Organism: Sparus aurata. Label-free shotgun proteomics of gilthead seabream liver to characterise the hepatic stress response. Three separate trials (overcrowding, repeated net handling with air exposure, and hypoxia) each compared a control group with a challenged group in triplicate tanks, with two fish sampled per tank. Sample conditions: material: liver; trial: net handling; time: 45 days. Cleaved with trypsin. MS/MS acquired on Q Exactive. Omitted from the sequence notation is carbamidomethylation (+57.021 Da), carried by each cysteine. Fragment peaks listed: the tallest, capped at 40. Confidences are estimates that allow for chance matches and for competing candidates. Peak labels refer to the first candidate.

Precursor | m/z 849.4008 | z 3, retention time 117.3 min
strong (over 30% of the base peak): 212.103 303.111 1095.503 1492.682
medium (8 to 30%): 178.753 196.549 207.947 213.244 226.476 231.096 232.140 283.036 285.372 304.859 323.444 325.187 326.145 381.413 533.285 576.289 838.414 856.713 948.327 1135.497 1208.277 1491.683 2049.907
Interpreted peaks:
y2 +GR 232.140
y5 +TGW 576.289
y7 +YV 838.414
y9 +PC 1095.503
y13 1491.683
b3 +AAC 303.111
int. LPN 325.187
int. PNN 326.145
y13 M+1 1492.682
Interpretation: AACLPASGDVLPNNAPCYVTGWGR
Confidence: 90%
Formula: C110H168N32O34S2
Intensity explained: 51%
Backbone bonds with an ion: 6 of 23
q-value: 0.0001
Observed mass: 2545.181 Da